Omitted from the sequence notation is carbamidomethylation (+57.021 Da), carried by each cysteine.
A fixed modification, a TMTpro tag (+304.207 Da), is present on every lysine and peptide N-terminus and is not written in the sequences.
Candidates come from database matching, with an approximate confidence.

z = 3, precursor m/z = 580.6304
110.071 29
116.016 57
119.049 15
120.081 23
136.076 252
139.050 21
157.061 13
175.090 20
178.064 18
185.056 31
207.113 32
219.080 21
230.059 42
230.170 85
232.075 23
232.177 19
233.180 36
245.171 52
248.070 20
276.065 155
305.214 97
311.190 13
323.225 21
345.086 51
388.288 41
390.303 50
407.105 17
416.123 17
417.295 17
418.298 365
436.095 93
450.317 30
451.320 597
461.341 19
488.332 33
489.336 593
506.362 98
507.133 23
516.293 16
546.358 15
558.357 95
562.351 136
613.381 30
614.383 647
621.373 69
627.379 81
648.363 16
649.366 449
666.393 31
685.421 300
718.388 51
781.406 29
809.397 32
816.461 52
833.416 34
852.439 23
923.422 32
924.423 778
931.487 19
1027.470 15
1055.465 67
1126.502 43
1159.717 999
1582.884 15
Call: LACCDMAYK
Confidence: 99%
Modifications: only the fixed ones
Elemental formula: C62[13C]14H124N14[15N]4O21S3
Monoisotopic mass: 1738.8702 Da
Precursor mass error: -0.5 ppm
Share of listed intensity explained: 67%
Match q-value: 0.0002
Protein match: Protein bassoon (Bsn, O88778)
Measured neutral mass: 1738.869 Da
Stretches of unproven order: none
Fragment annotation:
b5	924.423
y2	614.383
y1	451.320
b2	489.336
b3	649.366
b1	418.298
y3	685.421
Imm-Y	136.076
int(CD)	276.065
intact tag	305.214
int(CCD)	436.095
a3	621.373
b6	1055.465
y4	816.461
a1	390.303
b7	1126.502
b4	809.397
a4	781.406
int(AC)	232.075
int(ACCD)	507.133
int(CD-CO)	248.070
y5	931.487
a2	461.341
int(CDM)	407.105
a6	1027.470

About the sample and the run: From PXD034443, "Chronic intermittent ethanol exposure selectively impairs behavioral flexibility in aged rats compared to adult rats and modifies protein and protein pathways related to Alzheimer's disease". This one is from Rattus norvegicus. Sample conditions: material: hippocampus; time: young adult (8 weeks old at start); tmt mix: ethanol gavage and water gavage rats; fraction: 7. Proteins were cut into peptides with trypsin. Acquisition was done on Q Exactive HF.